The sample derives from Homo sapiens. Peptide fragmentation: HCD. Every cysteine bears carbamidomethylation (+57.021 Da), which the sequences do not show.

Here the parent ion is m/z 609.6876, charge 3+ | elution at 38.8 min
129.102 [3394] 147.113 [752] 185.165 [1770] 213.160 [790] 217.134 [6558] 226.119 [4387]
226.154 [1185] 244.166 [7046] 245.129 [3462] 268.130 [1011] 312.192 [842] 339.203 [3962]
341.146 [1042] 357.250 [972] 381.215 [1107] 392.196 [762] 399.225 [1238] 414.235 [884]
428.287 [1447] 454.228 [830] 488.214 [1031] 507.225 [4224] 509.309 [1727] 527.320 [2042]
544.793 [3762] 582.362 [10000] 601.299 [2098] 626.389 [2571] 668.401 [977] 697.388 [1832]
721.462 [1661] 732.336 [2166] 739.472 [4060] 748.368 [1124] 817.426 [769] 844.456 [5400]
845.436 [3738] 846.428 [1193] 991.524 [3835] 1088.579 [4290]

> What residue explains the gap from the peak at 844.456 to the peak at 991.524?
A difference of 147.068 is observed; it matches phenylalanine (F), residue mass 147.068.

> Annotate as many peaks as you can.
147.113: y1 +K, 244.166: y2 +P, 357.250: y3 +I, 582.362: y5 +PQ, 697.388: y6 +D, 844.456: y7 +F, 991.524: y8 +F, 1088.579: y9 +P, 544.793: y9²⁺, 213.160: b2 +VL, 428.287: b4 +KS, 626.389: b6 +PT, 739.472: b7 +I, 129.102: y1-H2O, 226.154: y2-H2O, 721.462: b7-H2O, 185.165: a2, 217.134: PF-CO internal, 226.119: PQ internal, 245.129: PF internal, 312.192: PTI internal, 339.203: PQI internal, 341.146: DPQ internal, 392.196: PFF internal, 399.225: SPTI internal, 414.235: KSPT internal, 454.228: DPQI internal, 488.214: FDPQ internal, 507.225: PFFD internal, 732.336: PFFDPQ internal

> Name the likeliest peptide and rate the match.
  VLKSPTIPFFDPQIPK (0.99)